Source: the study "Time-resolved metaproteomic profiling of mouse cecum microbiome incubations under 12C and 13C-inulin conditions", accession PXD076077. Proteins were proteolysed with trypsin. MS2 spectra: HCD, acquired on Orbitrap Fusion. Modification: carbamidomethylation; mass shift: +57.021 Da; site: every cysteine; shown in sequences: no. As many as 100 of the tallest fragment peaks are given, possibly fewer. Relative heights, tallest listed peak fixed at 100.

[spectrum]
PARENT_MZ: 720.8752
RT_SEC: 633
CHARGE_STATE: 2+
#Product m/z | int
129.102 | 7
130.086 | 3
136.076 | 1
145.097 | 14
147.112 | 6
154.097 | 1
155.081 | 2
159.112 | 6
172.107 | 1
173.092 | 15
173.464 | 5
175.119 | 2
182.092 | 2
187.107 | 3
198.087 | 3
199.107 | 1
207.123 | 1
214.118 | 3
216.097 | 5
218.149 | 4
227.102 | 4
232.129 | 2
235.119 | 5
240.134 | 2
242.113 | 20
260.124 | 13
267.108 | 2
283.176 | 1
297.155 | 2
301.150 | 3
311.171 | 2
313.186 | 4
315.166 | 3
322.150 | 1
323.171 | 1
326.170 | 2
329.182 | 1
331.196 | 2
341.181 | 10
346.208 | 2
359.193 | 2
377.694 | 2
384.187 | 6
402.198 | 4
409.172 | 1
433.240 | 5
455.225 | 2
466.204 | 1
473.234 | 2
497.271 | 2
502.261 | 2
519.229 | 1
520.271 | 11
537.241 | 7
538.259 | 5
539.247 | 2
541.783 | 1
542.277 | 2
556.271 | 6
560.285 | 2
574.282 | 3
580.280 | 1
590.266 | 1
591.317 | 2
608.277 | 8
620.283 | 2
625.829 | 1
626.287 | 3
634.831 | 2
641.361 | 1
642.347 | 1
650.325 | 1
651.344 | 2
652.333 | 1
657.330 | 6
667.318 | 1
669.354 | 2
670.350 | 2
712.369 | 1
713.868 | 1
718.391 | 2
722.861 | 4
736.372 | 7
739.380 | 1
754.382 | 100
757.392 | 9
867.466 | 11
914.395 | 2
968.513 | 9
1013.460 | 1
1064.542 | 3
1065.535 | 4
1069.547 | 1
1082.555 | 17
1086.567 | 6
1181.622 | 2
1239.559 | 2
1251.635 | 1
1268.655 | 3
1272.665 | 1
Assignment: TASVNTIPHSSGAAK
Match confidence: 0.99
Formula: C60H101N19O22
Precursor error: -0.7 ppm
Matched intensity: 76%
Neutral mass: 1439.736 Da
Order not shown by the fragments: G12-A13
Explained peaks: 147.112 is y1, 218.149 is y2, 346.208 is y4, 433.240 is y5, 520.271 is y6, 657.330 is y7, 754.382 is y8, 377.694 is y8^2, 867.466 is y9, 968.513 is y10, 1082.555 is y11, 541.783 is y11^2, 1181.622 is y12, 591.317 is y12^2, 1268.655 is y13, 634.831 is y13^2, 670.350 is y14^2, 173.092 is b2, 260.124 is b3, 359.193 is b4, 473.234 is b5, 574.282 is b6, 129.102 is y1-H2O, 130.086 is y1-NH3, 329.182 is y4-NH3, 502.261 is y6-H2O, 736.372 is y8-H2O, 1064.542 is y11-H2O, 1065.535 is y11-NH3, 1251.635 is y13-NH3, 625.829 is y13-H2O^2, 155.081 is b2-H2O, 242.113 is b3-H2O, 341.181 is b4-H2O, 455.225 is b5-H2O, 556.271 is b6-H2O, 669.354 is b7-H2O, 145.097 is a2, 232.129 is a3, 331.196 is a4, 159.112 is SV-CO internal, 187.107 is SV internal, 198.087 is NT-H2O internal, 207.123 is PH-CO internal, 214.118 is VN internal, 216.097 is NT internal, 235.119 is PH internal, 297.155 is VNT-H2O internal, 301.150 is SVN internal, 315.166 is VNT internal, 322.150 is PHS internal, 402.198 is SVNT internal, 466.204 is PHSSG internal, 537.241 is PHSSGA internal